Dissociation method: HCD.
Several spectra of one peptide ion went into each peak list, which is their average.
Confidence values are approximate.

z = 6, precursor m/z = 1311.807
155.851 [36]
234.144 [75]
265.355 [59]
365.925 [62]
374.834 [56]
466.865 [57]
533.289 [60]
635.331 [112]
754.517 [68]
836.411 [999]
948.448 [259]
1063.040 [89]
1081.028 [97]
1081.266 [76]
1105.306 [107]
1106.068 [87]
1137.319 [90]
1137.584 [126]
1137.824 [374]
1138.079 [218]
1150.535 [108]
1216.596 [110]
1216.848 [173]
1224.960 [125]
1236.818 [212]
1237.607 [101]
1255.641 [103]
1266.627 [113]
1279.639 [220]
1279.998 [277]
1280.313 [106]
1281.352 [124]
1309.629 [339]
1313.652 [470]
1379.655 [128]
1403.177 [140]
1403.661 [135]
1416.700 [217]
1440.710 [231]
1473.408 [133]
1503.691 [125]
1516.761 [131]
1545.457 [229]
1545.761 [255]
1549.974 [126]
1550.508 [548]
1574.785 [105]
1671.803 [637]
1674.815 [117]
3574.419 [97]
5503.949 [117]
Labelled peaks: y2 (234.144) | b11^2 (635.331) | y15^2 (836.411) | y10 (1150.535) | y14 (1574.785) | y15 (1671.803)
Interpretation: GQPREPQVYTLPPSREEMTKNQVSLTC(+57.02)LVKGFYPSDIAVEWESNGQPENNYKTTPPVLDSDGSFFLYSK
Chance of being right: 60%